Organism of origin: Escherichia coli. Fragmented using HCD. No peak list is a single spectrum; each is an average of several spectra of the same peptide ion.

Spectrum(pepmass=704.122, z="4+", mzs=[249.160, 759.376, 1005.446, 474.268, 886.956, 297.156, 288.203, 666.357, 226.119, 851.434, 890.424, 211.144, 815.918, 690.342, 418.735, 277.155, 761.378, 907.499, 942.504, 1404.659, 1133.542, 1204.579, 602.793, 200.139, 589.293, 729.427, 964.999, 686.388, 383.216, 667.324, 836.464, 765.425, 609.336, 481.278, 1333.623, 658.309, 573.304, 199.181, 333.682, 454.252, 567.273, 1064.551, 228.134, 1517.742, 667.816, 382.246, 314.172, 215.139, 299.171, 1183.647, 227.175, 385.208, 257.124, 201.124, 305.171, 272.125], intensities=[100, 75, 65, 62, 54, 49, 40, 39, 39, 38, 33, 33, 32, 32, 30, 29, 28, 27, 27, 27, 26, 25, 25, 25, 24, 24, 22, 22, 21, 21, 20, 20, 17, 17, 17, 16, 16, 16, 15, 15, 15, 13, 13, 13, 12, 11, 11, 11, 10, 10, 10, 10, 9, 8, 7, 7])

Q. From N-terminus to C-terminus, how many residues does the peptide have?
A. 27 residues in total.

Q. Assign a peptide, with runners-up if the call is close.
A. YIPQAIAQGVAAIIAEAKDEATDGEIR
Posterior probability: 99%
Also possible: nothing close

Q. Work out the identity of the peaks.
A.
199.18 → int(II-CO)
200.14 → int(AK)
211.14 → int(IP)
226.12 → int(PQ)
227.18 → int(II)
228.13 → int(GVA)
249.16 → a2
257.12 → int(AQG)
272.13 → int(AEA)
277.16 → b2
288.20 → y2
297.16 → int(PQA)
299.17 → int(GVAA)
314.17 → int(IAE)
385.21 → int(IAEA)
474.27 → y4
481.28 → int(PQAIA)
567.27 → y10^2
573.30 → b5
589.29 → y5
602.79 → y11^2
609.34 → int(PQAIAQ)
658.31 → y12-H2O^2
686.39 → b6
690.34 → y6
759.38 → y14^2
761.38 → y7
815.92 → y15^2
851.43 → y16^2
886.96 → y17^2
890.42 → y8
942.50 → b9
965.00 → y19^2
1005.45 → y9
1064.55 → y21^2
1133.54 → y10
1183.65 → b12
1204.58 → y11
1333.62 → y12
1404.66 → y13
1517.74 → y14

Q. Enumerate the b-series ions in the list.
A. b2, b5, b6, b9 and b12.

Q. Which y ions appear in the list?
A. y2, y4, y5, y6, y7, y8, y9, y10, y11, y12, y13, y14, y15, y16, y17, y19 and y21.